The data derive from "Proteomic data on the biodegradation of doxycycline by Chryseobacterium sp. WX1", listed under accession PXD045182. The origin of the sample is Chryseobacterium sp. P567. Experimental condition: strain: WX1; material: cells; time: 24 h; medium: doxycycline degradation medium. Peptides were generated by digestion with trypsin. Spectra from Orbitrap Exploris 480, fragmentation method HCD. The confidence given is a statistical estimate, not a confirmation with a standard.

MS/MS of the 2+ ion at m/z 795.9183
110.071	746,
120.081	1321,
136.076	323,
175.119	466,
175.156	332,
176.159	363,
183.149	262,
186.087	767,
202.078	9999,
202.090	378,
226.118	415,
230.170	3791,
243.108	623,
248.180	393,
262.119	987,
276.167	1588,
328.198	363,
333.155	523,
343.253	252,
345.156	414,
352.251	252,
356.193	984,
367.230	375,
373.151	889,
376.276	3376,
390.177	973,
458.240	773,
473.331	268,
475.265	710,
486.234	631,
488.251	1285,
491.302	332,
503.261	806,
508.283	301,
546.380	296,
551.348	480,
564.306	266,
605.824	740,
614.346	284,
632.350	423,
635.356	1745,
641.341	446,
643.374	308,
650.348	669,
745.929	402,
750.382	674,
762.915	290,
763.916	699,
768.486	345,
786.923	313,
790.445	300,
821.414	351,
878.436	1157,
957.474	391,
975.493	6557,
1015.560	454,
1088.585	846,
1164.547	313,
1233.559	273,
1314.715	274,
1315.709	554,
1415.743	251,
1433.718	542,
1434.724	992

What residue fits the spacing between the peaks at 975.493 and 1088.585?
The step is 113.092; leucine or isoleucine (L/I) has residue mass 113.084 and matches it.

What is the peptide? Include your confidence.
FNAGIIPGADGSDK(tmt)
Confidence: 99%

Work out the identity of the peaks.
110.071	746 [unknown],
120.081	1321 [Imm-F],
136.076	323 [unknown],
175.119	466 [unknown],
175.156	332 [unknown],
176.159	363 [unknown],
183.149	262 [unknown],
186.087	767 [unknown],
202.078	9999 [unknown],
202.090	378 [unknown],
226.118	415 [int. PGA],
230.170	3791 [intact tag],
243.108	623 [int. NAG],
248.180	393 [unknown],
262.119	987 [b2],
276.167	1588 [unknown],
328.198	363 [unknown],
333.155	523 [b3],
343.253	252 [unknown],
345.156	414 [unknown],
352.251	252 [unknown],
356.193	984 [int. NAGI],
367.230	375 [unknown],
373.151	889 [b4-17],
376.276	3376 [y1],
390.177	973 [b4],
458.240	773 [unknown],
473.331	268 [unknown],
475.265	710 [a5],
486.234	631 [b5-17],
488.251	1285 [y8^2],
491.302	332 [y2],
503.261	806 [b5],
508.283	301 [unknown],
546.380	296 [unknown],
551.348	480 [unknown],
564.306	266 [unknown],
605.824	740 [unknown],
614.346	284 [unknown],
632.350	423 [unknown],
635.356	1745 [y4],
641.341	446 [unknown],
643.374	308 [unknown],
650.348	669 [unknown],
745.929	402 [unknown],
750.382	674 [y5],
762.915	290 [unknown],
763.916	699 [unknown],
768.486	345 [unknown],
786.923	313 [unknown],
790.445	300 [unknown],
821.414	351 [y6],
878.436	1157 [y7],
957.474	391 [y8-18],
975.493	6557 [y8],
1015.560	454 [unknown],
1088.585	846 [y9],
1164.547	313 [unknown],
1233.559	273 [unknown],
1314.715	274 [unknown],
1315.709	554 [unknown],
1415.743	251 [unknown],
1433.718	542 [unknown],
1434.724	992 [unknown]